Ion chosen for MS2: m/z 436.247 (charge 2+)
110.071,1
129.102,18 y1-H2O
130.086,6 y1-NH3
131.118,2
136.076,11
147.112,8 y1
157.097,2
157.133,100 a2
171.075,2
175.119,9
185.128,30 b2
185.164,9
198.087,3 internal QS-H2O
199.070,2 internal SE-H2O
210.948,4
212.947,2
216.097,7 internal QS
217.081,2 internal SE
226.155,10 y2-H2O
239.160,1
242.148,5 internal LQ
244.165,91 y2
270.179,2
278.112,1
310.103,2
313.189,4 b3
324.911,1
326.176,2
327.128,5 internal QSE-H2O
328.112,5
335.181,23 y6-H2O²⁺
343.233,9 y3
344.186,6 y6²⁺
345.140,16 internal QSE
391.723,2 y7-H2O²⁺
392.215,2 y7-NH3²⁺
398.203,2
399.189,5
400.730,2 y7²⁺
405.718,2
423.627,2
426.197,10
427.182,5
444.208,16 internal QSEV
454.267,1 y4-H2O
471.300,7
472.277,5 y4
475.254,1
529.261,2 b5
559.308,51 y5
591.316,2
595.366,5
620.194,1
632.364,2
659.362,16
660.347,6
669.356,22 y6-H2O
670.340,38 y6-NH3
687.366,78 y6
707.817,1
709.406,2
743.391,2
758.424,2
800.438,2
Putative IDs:
- ALQSEVPK: 99%
Elemental formula: C38H66N10O13 | Explained intensity: 81% | Species: Homo sapiens

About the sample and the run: The sample was sourced from Homo sapiens. Fragmentation was carried out by HCD.